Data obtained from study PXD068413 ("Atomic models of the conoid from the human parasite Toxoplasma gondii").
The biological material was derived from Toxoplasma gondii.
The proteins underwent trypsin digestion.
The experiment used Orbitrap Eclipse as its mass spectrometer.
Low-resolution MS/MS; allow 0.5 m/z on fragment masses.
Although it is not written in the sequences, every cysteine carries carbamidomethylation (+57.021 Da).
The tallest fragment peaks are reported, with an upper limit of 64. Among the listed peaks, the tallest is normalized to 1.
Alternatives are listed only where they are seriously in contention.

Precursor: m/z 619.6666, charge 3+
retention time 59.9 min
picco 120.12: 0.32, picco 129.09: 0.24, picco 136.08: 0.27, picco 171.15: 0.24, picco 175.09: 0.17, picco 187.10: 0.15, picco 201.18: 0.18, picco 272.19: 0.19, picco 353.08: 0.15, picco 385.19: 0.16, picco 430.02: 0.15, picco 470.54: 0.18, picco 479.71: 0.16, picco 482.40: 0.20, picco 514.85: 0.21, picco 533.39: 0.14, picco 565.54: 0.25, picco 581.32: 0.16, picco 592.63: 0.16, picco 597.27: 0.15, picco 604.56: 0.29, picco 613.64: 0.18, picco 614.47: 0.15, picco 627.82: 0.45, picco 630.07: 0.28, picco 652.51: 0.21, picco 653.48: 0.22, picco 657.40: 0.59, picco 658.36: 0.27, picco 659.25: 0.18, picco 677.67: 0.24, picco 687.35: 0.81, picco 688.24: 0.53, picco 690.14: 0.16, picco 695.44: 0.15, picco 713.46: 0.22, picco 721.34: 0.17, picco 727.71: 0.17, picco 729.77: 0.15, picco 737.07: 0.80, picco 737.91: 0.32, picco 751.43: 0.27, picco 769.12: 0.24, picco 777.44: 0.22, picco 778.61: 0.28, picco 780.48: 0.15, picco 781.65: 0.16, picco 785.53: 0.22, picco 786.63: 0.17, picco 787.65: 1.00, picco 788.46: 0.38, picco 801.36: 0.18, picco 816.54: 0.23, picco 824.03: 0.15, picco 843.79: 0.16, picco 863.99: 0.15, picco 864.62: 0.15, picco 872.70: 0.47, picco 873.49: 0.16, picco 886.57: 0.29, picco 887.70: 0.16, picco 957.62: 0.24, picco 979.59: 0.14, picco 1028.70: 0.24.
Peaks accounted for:
  175.09 y1 +R
  657.40 y5
  785.53 y6 +K
  886.57 y7 +T
  957.62 y8 +A
  1028.70 y9 +A
  514.85 y9++
  565.54 y10++ +T
  630.07 y11++ +E
  687.35 y12++ +D
  737.07 y13++ +V
  787.65 y14++ +T
  872.70 y16++ +GI
  171.15 b2 +LG
  658.36 y5 13C
  887.70 y7 13C
Sequence: LGITVDETAATKPWQAR, 0.99
Elemental formula: C82H133N23O26; Theoretical neutral mass: 1855.9792 Da; Share of listed intensity explained: 39%; Bond coverage: 13 of 16; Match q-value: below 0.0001; Protein: Transmembrane protein (TGME49_241240, S8GFM4); Protein positions: 351-367